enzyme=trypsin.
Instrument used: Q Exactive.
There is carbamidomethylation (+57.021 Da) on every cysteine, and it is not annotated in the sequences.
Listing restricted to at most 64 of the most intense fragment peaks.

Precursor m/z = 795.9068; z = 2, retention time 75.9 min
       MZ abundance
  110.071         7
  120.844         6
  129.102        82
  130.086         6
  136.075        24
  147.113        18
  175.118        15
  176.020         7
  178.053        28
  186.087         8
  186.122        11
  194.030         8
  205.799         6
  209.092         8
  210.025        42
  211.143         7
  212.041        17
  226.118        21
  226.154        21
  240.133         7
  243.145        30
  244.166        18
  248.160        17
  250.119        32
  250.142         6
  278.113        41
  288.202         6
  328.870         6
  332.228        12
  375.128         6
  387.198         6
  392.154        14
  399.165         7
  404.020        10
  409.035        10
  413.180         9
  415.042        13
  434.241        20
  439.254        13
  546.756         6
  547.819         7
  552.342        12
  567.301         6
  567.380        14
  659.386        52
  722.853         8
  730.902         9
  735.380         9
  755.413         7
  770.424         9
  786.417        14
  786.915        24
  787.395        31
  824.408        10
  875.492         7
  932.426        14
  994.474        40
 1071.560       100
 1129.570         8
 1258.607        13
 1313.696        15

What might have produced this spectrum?
NYNKPWEPKWTK - very strong

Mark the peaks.
129.102 (y1-H2O), 130.086 (y1-NH3), 136.075 (Y immonium), 147.113 (y1), 226.154 (KP internal), 243.145 (NK internal), 248.160 (y2), 250.119 (a2), 278.113 (b2), 375.128 (b3-NH3), 392.154 (b3), 413.180 (PWE internal), 434.241 (y3), 659.386 (y5), 722.853 (b11(2+)), 770.424 (y6-H2O), 787.395 (p-NH3(2+)), 824.408 (PWEPKW internal), 932.426 (b7), 1071.560 (y8), 1313.696 (y10)

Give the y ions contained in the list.
y1, y2, y3, y5, y8 and y10.

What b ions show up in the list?
b2, b3, b7 and b11.

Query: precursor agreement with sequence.
The deviation from the calculated m/z of 795.9068 is 0.0 ppm.